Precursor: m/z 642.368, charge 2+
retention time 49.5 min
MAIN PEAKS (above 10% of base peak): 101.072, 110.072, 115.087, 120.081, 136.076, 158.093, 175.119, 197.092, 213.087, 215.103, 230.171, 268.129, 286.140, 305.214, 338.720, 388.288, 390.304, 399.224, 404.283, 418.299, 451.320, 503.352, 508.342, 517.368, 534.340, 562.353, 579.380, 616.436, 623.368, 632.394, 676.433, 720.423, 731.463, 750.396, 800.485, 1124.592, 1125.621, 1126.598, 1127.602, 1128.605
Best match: [TMTpro]-TNTEIVFR - 70% / something unlisted - 30%
Peak assignments:
- 120.08: immonium F
- 158.09: y1-NH3
- 175.12: y1
- 305.21: tag ion
- 534.34: y4
- 750.40: b4

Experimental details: The biological material was derived from Arabidopsis thaliana. For digestion, trypsin was used. Run on Q Exactive HF, fragmented with HCD.